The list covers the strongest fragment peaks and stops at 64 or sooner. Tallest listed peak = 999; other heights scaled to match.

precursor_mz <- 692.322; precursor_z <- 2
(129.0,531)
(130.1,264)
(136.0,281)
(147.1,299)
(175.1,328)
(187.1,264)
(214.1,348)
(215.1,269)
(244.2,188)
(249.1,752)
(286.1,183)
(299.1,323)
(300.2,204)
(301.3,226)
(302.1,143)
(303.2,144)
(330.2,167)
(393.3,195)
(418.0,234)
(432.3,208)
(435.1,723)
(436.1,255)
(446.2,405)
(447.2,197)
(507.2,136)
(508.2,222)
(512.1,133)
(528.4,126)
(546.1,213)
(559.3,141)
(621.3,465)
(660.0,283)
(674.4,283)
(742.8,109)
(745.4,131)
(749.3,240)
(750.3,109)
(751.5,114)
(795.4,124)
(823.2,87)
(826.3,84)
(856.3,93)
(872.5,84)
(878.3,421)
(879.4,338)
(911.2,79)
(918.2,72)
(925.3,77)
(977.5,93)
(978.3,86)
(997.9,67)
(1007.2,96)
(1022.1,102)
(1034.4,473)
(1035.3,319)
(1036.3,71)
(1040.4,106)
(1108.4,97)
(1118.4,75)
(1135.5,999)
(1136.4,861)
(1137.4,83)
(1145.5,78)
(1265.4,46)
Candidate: TM(ox)TGVEQWPYR
Confidence: 99%
Runners-up: none found
Mods: oxidation on M2 | Molecular formula: C61H90N16O19S | Theoretical neutral mass: 1382.6289 Da | Intensity explained: 46% | Cleavages seen: 8 of 10 | Observed mass: 1382.629 Da
Assignments: 175.1 y1+, 435.1 y3+, 621.3 y4+, 749.3 y5+, 878.3 y6+, 977.5 y7+, 1034.4 y8+, 1135.5 y9+, 249.1 b2+, 418.0 y3-NH3+, 1118.4 y9-NH3+, 559.3 y9-H2O++, 1265.4 y10-NH3+, 136.0 Imm-Y, 436.1 y3+ isotope, 750.3 y5+ isotope, 1035.3 y8+ isotope, 1136.4 y9+ isotope

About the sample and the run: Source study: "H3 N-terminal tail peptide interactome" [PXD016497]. Sample source (organism): Xenopus laevis. Sample details: material: egg extract; extract: biotinylated H3.3 N-terminal tail peptide pull-down, streptavidin beads. The protein sample was treated with trypsin for digestion. Precursors were fragmented using HCD; instrument: Orbitrap Fusion. Low-resolution MS/MS; allow 0.5 m/z on fragment masses.